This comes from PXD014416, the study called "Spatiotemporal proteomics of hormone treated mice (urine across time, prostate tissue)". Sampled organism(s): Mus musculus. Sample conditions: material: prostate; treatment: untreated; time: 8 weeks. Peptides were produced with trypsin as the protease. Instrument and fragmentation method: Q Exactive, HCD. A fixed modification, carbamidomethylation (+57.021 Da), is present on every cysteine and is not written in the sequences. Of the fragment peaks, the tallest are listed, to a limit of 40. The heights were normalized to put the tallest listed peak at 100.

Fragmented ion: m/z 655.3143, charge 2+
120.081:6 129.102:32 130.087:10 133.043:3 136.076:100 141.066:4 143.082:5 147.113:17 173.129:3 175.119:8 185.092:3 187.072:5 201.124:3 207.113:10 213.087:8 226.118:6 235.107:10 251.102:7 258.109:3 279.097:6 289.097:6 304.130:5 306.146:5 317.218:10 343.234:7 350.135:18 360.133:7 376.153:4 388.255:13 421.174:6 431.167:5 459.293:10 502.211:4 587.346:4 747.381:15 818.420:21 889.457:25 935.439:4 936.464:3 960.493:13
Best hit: ADYAAACQAAGIK
How sure: 0.99
Also possible: -
Elemental formula: C55H88N16O19S | Theoretical neutral mass: 1308.6132 Da | Precursor error: +0.6 ppm | Explained intensity: 82% | Cleavages seen: 10 of 12 | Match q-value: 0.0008 | Source protein: Mucin-2 (Fcgbpl1, E9PVG8) | Organism: Mus musculus | Precursor neutral mass: 1308.614 Da
Ion assignments: 129.102 (y1-H2O); 130.087 (y1-NH3); 133.043 (immonium C(cam)); 136.076 (immonium Y); 143.082 (int. AA); 147.113 (y1); 187.072 (b2); 207.113 (int. YA-CO); 235.107 (int. YA); 251.102 (int. DY-CO); 279.097 (int. DY); 289.097 (int. CQ); 306.146 (int. YAA); 317.218 (y3); 350.135 (b3); 360.133 (int. ACQ); 388.255 (y4); 421.174 (b4); 459.293 (y5); 587.346 (y6); 747.381 (y7); 818.420 (y8); 889.457 (y9); 960.493 (y10)